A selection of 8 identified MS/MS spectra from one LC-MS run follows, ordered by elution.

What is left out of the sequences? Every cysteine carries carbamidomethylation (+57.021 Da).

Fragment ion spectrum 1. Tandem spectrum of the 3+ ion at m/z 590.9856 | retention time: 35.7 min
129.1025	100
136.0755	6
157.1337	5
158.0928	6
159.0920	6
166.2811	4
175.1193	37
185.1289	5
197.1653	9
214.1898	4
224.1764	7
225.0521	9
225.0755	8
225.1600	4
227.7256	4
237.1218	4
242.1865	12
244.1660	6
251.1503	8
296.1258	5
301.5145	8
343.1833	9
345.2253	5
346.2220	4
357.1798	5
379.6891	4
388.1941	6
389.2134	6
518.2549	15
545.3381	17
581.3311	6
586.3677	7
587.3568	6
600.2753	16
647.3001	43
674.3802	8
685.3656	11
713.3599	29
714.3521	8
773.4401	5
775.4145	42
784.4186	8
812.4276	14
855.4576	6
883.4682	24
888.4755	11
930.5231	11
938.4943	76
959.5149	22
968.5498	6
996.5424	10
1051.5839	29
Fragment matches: [(158.0928, "y1-NH3"), (175.1193, "y1"), (357.1798, "b6++"), (379.6891, "y6-NH3++"), (388.1941, "y6++"), (389.2134, "y3"), (518.2549, "y4"), (600.2753, "b5"), (647.3001, "y5"), (685.3656, "a6"), (713.3599, "b6"), (812.4276, "b7"), (883.4682, "b8"), (888.4755, "y7"), (959.5149, "y8"), (968.5498, "a9"), (996.5424, "b9")]
Shortlist:
* EARDQIVALKEEVDR [0.99]
Looks chimeric with: KLYTESLIGR (2+), giving b2 242.1865, y3 345.2253, y5 545.3381, y6 674.3802, y8 938.4943, y9 1051.5839

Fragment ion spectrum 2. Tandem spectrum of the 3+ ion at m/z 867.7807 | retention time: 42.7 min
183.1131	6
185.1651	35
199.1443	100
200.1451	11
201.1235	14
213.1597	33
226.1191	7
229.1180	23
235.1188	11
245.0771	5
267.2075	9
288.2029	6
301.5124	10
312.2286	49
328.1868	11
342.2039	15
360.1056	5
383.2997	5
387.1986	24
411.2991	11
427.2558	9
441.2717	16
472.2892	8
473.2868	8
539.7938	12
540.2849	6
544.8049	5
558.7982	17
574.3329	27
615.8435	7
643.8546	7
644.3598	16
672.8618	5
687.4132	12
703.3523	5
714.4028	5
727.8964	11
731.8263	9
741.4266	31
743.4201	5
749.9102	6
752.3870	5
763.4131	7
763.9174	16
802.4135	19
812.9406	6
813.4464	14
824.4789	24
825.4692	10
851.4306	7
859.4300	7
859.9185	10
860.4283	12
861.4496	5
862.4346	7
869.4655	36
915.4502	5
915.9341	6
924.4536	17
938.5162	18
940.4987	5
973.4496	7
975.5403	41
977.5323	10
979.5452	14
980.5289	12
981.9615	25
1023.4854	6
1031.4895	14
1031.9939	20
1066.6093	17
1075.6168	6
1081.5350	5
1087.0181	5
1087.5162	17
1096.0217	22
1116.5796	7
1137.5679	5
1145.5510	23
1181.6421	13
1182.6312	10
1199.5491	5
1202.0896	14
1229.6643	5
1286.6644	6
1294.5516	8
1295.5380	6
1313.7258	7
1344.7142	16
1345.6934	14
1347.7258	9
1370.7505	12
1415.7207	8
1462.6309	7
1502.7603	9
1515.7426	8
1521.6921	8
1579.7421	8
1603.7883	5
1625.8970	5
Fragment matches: [(199.1443, "b2"), (200.1451, "b2 isotope"), (288.2029, "y2"), (312.2286, "b3"), (328.1868, "VEV internal"), (342.2039, "IVE internal"), (360.1056, "DED internal"), (383.2997, "a4"), (411.2991, "b4"), (441.2717, "VIVE internal"), (473.2868, "y4"), (574.3329, "y5"), (672.8618, "y11++"), (687.4132, "y6"), (802.4135, "y14++"), (824.4789, "y7"), (859.9185, "y15++"), (915.4502, "y16-H2O++"), (915.9341, "y16-NH3++"), (924.4536, "y16++"), (938.5162, "y8"), (973.4496, "y17-NH3++"), (981.9615, "y17++"), (1031.4895, "y18++"), (1031.9939, "y18++ isotope"), (1066.6093, "y9"), (1081.5350, "b10-H2O"), (1087.0181, "y19-H2O++"), (1087.5162, "y19-NH3++"), (1096.0217, "y19++"), (1145.5510, "y20++"), (1181.6421, "y10"), (1202.0896, "y21++"), (1344.7142, "y11"), (1415.7207, "y12"), (1502.7603, "y13"), (1603.7883, "y14")]
Shortlist:
* VVIVEVDEDTSAYDKNHITNAIR [0.99]

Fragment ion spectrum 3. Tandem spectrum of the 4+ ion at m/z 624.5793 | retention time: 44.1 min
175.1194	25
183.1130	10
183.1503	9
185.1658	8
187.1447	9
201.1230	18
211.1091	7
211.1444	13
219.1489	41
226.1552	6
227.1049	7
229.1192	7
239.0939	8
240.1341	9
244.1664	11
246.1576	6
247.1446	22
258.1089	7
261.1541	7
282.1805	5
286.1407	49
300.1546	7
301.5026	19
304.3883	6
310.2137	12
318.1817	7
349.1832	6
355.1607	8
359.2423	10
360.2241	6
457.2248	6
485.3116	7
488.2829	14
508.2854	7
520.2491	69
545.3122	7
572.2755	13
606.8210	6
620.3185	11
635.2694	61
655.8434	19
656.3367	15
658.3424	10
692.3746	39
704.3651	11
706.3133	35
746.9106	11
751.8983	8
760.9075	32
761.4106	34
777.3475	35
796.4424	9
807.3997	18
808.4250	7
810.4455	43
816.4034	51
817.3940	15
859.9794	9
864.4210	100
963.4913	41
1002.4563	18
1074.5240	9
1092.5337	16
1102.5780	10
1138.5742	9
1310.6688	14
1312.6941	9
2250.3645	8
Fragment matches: [(175.1194, "y1"), (258.1089, "AAD internal"), (282.1805, "APL internal"), (300.1546, "b3"), (310.2137, "PLV internal"), (349.1832, "y3"), (520.2491, "y5"), (620.3185, "b11++"), (635.2694, "y6"), (655.8434, "b12++"), (658.3424, "b6"), (704.3651, "b13++"), (706.3133, "y7"), (751.8983, "b14-H2O++"), (760.9075, "b14++"), (761.4106, "b14++ isotope"), (777.3475, "y8"), (810.4455, "b15++"), (859.9794, "b16++"), (1102.5780, "b10"), (1310.6688, "b12")]
Shortlist:
* LGEEKTPVTFHAPLVVAADGNSSR [0.99]
Looks chimeric with: GVEVGDGFELAR (2+), giving y2 246.1576, b3 286.1407, y3 359.2423, y4 488.2829, y6 692.3746, y7 807.3997, y8 864.4210, y9 963.4913, y10 1092.5337

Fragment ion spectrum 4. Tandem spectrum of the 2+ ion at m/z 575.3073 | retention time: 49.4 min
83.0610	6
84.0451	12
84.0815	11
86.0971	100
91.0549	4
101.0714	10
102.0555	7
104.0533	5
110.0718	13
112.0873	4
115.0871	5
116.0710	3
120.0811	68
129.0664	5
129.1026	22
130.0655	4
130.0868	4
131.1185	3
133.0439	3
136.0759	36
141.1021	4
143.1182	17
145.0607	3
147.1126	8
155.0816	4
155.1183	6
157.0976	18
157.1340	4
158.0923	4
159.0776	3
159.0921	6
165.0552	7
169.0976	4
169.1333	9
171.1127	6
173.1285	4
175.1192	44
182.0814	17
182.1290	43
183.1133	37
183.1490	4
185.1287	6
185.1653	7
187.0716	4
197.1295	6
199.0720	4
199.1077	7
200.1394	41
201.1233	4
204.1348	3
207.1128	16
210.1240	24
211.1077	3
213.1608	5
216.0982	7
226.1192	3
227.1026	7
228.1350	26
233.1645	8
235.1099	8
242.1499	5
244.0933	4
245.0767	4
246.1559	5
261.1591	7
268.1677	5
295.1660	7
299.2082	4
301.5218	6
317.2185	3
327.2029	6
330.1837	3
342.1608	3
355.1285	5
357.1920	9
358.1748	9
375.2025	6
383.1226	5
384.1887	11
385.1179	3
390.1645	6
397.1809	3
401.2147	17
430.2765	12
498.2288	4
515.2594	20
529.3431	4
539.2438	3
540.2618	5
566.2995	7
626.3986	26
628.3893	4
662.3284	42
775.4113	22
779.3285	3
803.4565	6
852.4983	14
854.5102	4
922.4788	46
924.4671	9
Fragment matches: [(84.0451, "E-H2O immonium"), (86.0971, "L/I immonium"), (101.0714, "a1"), (102.0555, "E immonium"), (112.0873, "R-NH3 immonium"), (120.0811, "F immonium"), (158.0923, "y1-NH3"), (175.1192, "y1"), (199.1077, "PE-CO internal"), (200.1394, "a2"), (210.1240, "b2-H2O"), (211.1077, "b2-NH3"), (227.1026, "PE internal"), (228.1350, "b2"), (233.1645, "FL-CO internal"), (261.1591, "FL internal"), (357.1920, "b3-H2O"), (358.1748, "b3-NH3"), (375.2025, "b3"), (384.1887, "y3-NH3"), (401.2147, "y3"), (498.2288, "y4-NH3"), (515.2594, "y4"), (566.2995, "prec-H2O++"), (662.3284, "y5"), (775.4113, "y6"), (922.4788, "y7")]
Shortlist:
* QVFLFNPER [0.99]

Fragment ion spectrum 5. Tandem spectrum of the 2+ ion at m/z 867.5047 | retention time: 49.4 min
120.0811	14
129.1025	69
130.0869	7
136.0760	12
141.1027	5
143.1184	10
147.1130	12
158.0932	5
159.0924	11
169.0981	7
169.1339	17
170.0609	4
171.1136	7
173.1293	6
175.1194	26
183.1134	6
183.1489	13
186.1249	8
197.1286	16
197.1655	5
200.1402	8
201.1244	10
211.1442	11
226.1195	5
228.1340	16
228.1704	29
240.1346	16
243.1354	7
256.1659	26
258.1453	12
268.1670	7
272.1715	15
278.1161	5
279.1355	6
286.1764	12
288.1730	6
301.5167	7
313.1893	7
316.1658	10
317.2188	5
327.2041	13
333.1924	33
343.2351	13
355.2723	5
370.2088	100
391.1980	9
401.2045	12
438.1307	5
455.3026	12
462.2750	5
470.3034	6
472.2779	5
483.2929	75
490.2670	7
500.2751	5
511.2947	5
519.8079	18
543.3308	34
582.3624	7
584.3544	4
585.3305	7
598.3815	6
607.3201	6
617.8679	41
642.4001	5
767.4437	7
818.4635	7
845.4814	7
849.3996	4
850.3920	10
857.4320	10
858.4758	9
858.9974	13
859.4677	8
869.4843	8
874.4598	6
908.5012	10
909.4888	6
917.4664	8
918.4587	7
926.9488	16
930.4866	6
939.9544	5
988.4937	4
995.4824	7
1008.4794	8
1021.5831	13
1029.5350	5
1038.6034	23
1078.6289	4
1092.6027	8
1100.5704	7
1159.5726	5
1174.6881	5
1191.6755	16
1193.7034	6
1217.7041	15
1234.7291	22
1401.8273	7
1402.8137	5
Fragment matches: [(129.1025, "y1-H2O"), (130.0869, "y1-NH3"), (147.1130, "y1"), (159.0924, "W immonium"), (316.1658, "y2-NH3"), (333.1924, "y2"), (355.2723, "b3"), (470.3034, "b4"), (543.3308, "y4"), (585.3305, "b5"), (642.4001, "y5"), (858.9974, "prec-NH3++"), (908.5012, "y7"), (1092.6027, "b9"), (1191.6755, "b10"), (1401.8273, "b12")]
Shortlist:
* KLIDDLKHEVPIWK [0.98]

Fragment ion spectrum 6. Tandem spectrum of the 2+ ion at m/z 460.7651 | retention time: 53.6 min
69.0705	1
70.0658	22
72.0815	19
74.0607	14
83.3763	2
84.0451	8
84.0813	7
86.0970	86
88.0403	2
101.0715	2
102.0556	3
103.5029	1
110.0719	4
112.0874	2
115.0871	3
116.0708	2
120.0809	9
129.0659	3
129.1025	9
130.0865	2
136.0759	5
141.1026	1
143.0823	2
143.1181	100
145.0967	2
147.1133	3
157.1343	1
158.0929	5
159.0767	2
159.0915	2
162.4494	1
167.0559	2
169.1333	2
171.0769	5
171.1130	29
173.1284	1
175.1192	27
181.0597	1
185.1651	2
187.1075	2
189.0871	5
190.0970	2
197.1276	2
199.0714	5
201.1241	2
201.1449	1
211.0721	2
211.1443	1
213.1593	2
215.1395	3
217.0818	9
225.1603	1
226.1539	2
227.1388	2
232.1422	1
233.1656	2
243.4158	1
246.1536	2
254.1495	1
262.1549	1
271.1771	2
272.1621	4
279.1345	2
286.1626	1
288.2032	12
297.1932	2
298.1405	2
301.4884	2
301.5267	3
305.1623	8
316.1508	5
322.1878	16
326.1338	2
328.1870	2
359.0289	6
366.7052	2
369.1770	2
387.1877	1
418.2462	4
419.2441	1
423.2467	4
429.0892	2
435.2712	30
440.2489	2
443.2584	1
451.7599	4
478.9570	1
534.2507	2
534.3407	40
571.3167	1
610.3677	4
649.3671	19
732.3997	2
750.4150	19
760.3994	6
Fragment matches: [(72.0815, "V immonium"), (74.0607, "T immonium"), (86.0970, "L/I immonium"), (88.0403, "D immonium"), (112.0874, "R-NH3 immonium"), (120.0809, "F immonium"), (143.1181, "a2"), (158.0929, "y1-NH3"), (171.1130, "b2"), (175.1192, "y1"), (185.1651, "VL-CO internal"), (189.0871, "TD-CO internal"), (197.1276, "LT-H2O internal"), (199.0714, "TD-H2O internal"), (213.1593, "VL internal"), (215.1395, "LT internal"), (217.0818, "TD internal"), (254.1495, "b3-H2O"), (272.1621, "b3"), (298.1405, "TDV-H2O internal"), (305.1623, "y2-NH3"), (316.1508, "TDV internal"), (322.1878, "y2"), (328.1870, "DVL internal"), (366.7052, "y6-H2O++"), (369.1770, "b4-H2O"), (387.1877, "b4"), (418.2462, "y3-NH3"), (423.2467, "y7-H2O++"), (435.2712, "y3"), (451.7599, "prec-H2O++"), (534.3407, "y4"), (649.3671, "y5"), (732.3997, "y6-H2O"), (750.4150, "y6")]
Shortlist:
* GLTDVLFR [0.99]

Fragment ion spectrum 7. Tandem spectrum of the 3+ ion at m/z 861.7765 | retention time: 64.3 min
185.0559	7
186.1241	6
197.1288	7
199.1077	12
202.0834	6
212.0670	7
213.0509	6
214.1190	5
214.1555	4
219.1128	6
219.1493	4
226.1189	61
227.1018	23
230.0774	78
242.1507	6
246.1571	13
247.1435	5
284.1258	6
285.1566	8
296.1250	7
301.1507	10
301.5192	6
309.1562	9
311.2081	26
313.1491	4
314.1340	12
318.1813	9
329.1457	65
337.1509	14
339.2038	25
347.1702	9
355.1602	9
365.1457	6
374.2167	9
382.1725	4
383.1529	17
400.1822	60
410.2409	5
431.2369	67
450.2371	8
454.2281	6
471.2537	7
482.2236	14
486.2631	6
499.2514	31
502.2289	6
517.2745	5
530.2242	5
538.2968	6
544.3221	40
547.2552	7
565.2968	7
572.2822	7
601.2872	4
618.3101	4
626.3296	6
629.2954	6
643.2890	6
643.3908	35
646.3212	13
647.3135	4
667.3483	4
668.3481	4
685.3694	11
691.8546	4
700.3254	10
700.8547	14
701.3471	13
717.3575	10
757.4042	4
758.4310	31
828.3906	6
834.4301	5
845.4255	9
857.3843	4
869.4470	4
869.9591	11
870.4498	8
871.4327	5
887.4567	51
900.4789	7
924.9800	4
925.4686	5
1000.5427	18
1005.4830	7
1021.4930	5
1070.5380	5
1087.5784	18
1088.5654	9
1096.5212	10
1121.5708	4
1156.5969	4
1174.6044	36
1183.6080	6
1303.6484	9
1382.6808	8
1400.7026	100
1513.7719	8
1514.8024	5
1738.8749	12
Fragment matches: [(186.1241, "NV-CO internal"), (199.1077, "PE-CO internal"), (202.0834, "a2"), (212.0670, "b2-H2O"), (213.0509, "b2-NH3"), (214.1190, "NV internal"), (219.1128, "FA internal"), (219.1493, "VF-CO internal"), (226.1189, "QP internal"), (227.1018, "PE internal"), (230.0774, "b2"), (242.1507, "GAL internal"), (246.1571, "y2"), (247.1435, "VF internal"), (285.1566, "NVA internal"), (296.1250, "PES-H2O internal"), (301.1507, "a3"), (314.1340, "PES internal"), (318.1813, "AVF internal"), (329.1457, "b3"), (339.2038, "PGAL internal"), (347.1702, "FAQ internal"), (374.2167, "y3"), (382.1725, "b4-H2O"), (383.1529, "b4-NH3"), (400.1822, "b4"), (431.2369, "y4"), (471.2537, "a5"), (482.2236, "b5-NH3"), (499.2514, "b5"), (544.3221, "y5"), (565.2968, "PGALPE internal"), (629.2954, "b6-NH3"), (643.3908, "y6"), (646.3212, "b6"), (691.8546, "y13-H2O++"), (700.3254, "b7-NH3"), (700.8547, "y13++"), (717.3575, "b7"), (757.4042, "y14++"), (828.3906, "b8-NH3"), (845.4255, "b8"), (869.4470, "y8-H2O"), (869.9591, "y17++"), (887.4567, "y8"), (924.9800, "y18-H2O++"), (925.4686, "y18-NH3++"), (1000.5427, "y9"), (1070.5380, "b11"), (1087.5784, "y10"), (1156.5969, "y11-H2O"), (1174.6044, "y11"), (1183.6080, "b12"), (1303.6484, "y12"), (1382.6808, "y13-H2O"), (1400.7026, "y13"), (1513.7719, "y14"), (1738.8749, "y17")]
Shortlist:
* DNVAVFAQPGALPESSLEDVIGQAR [0.98]

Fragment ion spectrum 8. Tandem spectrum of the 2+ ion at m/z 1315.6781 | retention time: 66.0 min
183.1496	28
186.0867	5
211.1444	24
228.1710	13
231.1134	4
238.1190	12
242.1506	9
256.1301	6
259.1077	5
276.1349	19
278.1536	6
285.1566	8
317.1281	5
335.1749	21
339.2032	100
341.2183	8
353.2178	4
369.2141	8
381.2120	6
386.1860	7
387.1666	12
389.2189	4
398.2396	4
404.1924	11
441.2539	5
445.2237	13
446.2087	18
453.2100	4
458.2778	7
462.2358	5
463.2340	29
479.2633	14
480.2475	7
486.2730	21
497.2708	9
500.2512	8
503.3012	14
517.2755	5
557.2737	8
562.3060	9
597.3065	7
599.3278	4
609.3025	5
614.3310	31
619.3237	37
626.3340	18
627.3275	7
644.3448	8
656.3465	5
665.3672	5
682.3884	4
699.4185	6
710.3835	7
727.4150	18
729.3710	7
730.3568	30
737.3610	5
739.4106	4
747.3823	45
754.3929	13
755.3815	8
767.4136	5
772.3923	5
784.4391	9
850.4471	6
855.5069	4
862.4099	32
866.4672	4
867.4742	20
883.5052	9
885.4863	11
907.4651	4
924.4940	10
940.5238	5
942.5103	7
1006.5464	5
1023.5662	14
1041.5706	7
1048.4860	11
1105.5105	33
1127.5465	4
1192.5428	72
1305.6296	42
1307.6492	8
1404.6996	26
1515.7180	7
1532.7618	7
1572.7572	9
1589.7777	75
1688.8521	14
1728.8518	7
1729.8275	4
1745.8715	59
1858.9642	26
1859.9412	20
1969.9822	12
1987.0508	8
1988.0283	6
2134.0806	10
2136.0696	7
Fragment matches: [(183.1496, "PL-CO internal"), (186.0867, "GQ internal"), (211.1444, "PL internal"), (238.1190, "b3-H2O"), (242.1506, "LQ internal"), (256.1301, "b3"), (276.1349, "QF internal"), (278.1536, "y2"), (285.1566, "VGQ internal"), (317.1281, "QGM internal"), (335.1749, "y3"), (339.2032, "PLQ internal"), (341.2183, "a4"), (369.2141, "b4"), (389.2189, "LQF internal"), (398.2396, "QLGV internal"), (404.1924, "QFQ internal"), (445.2237, "y4-H2O"), (446.2087, "y4-NH3"), (463.2340, "y4"), (479.2633, "b5-H2O"), (480.2475, "b5-NH3"), (486.2730, "PLQF internal"), (497.2708, "b5"), (517.2755, "LQFQ internal"), (562.3060, "y5"), (614.3310, "PLQFQ internal"), (619.3237, "y6"), (626.3340, "b6-H2O"), (644.3448, "b6"), (727.4150, "PLQFQL internal"), (730.3568, "y7-NH3"), (747.3823, "y7"), (754.3929, "b7-H2O"), (755.3815, "b7-NH3"), (772.3923, "b7"), (862.4099, "y8"), (867.4742, "b8-H2O"), (885.4863, "b8"), (924.4940, "b9-H2O"), (942.5103, "b9"), (1023.5662, "b10-H2O"), (1041.5706, "b10"), (1048.4860, "y9"), (1105.5105, "y10"), (1192.5428, "y11"), (1305.6296, "y12"), (1404.6996, "y13"), (1515.7180, "y14-NH3"), (1532.7618, "y14"), (1572.7572, "y15-NH3"), (1589.7777, "y15"), (1688.8521, "y16"), (1728.8518, "y17-NH3"), (1745.8715, "y17"), (1858.9642, "y18"), (1969.9822, "y19-NH3"), (2134.0806, "y20")]
Shortlist:
* GTPLQFQLGVGQVISGWDQGVQGMK [0.99]

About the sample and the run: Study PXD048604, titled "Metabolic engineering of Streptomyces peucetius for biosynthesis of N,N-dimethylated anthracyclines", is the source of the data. Organism of origin: Streptomyces peucetius subsp. caesius. Digestion protease: trypsin. The fragmentation method was HCD, and the measurements were made on Q Exactive HF.